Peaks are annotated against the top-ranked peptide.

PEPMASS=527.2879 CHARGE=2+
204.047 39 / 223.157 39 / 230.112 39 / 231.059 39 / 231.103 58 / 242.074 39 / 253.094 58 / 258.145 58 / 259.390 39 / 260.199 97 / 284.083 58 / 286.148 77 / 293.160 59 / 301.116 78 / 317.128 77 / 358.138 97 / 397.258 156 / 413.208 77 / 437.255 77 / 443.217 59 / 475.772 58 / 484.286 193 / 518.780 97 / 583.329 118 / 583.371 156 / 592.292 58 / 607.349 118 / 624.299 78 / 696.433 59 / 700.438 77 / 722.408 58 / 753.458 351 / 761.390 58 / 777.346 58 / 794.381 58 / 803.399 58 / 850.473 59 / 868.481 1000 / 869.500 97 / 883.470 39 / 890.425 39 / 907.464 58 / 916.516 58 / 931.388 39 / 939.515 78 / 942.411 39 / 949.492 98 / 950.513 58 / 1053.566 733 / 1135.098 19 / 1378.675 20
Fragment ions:
ion	m/z
y2 +LK	260.199
y3 +H	397.258
y4 +S	484.286
y6 +IV	696.433
y7 +G	753.458
y8 +D	868.481
y9 +A	939.515
b3 +NAD	301.116
b4 +G	358.138
b8	794.381
b9 +L	907.464
y8-H2O	850.473
b3-NH3	284.083
b8-NH3	777.346
b9-NH3	890.425
parent-NH3^2	518.780
parent	1053.566
Best candidate: NADGIVSHLK
How sure: 0.99
Modifications: none | Formula: C45H76N14O15 | Share of listed intensity explained: 61% | Bonds covered: 8 of 9 | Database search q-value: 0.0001 | Observed mass: 1052.561 Da | Order not shown by the fragments: I5-V6

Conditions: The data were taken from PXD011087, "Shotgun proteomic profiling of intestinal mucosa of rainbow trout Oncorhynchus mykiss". The sample material stems from Oncorhynchus mykiss. Sample details: material: posterior intestinal mucosa; treatment: mock exposure (sterile tryptic soya broth); time: 3 days post exposure; extract: FASP tryptic digest. The digesting enzyme was trypsin. MS/MS acquired on TripleTOF 5600.